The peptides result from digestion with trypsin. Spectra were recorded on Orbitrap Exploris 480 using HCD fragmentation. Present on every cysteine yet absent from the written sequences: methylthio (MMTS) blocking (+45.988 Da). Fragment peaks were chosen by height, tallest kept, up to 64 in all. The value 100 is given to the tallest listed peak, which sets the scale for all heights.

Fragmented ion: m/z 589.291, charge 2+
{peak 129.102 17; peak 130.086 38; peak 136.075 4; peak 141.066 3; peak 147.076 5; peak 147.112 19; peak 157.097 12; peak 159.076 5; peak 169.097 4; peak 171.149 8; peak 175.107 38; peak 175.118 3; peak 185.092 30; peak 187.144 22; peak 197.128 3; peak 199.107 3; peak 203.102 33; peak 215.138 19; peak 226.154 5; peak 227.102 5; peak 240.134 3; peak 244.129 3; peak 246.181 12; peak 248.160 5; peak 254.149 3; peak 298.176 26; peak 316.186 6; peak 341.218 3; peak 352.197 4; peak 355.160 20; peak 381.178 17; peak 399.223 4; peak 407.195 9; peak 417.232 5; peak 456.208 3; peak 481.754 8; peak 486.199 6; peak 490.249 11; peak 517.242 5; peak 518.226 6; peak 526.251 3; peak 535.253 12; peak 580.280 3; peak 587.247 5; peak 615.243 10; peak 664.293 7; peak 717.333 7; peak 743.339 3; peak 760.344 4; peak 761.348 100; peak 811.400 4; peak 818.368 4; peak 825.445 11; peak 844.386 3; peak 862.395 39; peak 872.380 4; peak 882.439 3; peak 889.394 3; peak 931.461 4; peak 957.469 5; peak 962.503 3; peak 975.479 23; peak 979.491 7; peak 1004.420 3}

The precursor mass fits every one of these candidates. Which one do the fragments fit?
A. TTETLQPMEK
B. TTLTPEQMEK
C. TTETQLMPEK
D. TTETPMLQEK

(B)

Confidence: almost certain, 99%
Peaks accounted for: 761.348 is y6, 862.395 is y7, 130.086 is y1-17, 175.107 is a2, 203.102 is b2, 185.092 is b2-18, 298.176 is b3-18, 975.479 is y8, 187.144 is internal TL-28, 355.160 is internal PEQ, 147.112 is y1, 215.138 is internal TL, 381.178 is y6^2+, 129.102 is y1-18, 535.253 is y4, 615.243 is internal PEQME, 407.195 is y3, 664.293 is y5, 316.186 is b3, 486.199 is internal PEQM, 518.226 is y4-17, 227.102 is internal PE, 517.242 is y4-18, 957.469 is y8-18, 417.232 is b4, 399.223 is b4-18, 199.107 is internal TP, 743.339 is y6-18, 844.386 is y7-18, 456.208 is internal TPEQ, 197.128 is internal TL-18, 580.280 is prec-18^2+